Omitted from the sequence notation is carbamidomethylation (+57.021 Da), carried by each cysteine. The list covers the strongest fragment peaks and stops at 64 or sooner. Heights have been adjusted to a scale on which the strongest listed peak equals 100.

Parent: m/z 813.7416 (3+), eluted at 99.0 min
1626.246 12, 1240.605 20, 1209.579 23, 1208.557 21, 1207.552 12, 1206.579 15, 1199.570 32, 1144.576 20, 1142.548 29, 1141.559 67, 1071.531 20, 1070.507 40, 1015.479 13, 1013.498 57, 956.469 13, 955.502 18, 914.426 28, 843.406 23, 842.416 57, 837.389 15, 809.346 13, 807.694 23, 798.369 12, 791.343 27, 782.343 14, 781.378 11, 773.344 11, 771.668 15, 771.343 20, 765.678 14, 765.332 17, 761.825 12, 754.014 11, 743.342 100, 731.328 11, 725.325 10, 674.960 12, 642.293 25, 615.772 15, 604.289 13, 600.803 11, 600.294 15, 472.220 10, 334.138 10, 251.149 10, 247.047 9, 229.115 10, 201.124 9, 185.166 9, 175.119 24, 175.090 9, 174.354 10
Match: VSLHQGEYVWVADLVTSEHNR
How sure: 99%
Molecular formula: C108H163N31O34
Monoisotopic mass: 2438.1979 Da
Mass error: +2.1 ppm
Share of listed intensity explained: 50%
Organism: Bacillus atrophaeus
Order not shown by the fragments: V1-Y8, S17-N20
Ions assigned: 175.12 [y1] | 201.12 [SL internal] | 229.12 [DL internal] | 251.15 [LH internal] | 472.22 [WVAD internal] | 600.29 [b10^2+] | 642.29 [y5] | 725.33 [y6-H2O] | 743.34 [y6] | 842.42 [y7] | 914.43 [b8] | 955.50 [y8] | 1013.50 [b9] | 1070.51 [y9] | 1141.56 [y10] | 1199.57 [b10] | 1240.61 [y11]

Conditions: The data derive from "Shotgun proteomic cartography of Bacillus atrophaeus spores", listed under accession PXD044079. organism=Bacillus atrophaeus ATCC 9372. The sample: strain: ATCC 9372; material: spores; extract: SDS-PAGE single band, trypsin digest. Digested with trypsin. The mass spectrometer was Q Exactive HF.